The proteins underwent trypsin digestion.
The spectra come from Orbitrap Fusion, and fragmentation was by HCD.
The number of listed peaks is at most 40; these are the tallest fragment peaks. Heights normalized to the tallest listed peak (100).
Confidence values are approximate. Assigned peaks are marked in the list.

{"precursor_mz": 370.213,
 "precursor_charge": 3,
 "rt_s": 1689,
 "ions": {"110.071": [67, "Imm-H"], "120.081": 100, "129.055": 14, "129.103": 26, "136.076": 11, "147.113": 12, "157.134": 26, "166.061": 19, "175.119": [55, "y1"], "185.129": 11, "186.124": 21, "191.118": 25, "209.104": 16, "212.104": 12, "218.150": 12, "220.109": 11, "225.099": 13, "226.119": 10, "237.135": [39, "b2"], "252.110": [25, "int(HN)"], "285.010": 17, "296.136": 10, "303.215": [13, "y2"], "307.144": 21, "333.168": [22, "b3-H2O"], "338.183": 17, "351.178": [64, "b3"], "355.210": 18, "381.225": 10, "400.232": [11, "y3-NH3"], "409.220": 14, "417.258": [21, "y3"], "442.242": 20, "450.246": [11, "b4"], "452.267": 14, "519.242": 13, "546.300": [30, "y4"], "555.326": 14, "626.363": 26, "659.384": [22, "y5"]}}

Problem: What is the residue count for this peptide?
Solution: A total of 9 residues.

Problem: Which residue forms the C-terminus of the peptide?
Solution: Residue: arginine (R).

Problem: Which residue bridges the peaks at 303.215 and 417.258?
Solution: gap=114.043; residue=asparagine (N); residue mass=114.043

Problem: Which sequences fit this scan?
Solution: VHNVLENKR (confident)

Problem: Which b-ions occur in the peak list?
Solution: b2, b3 and b4.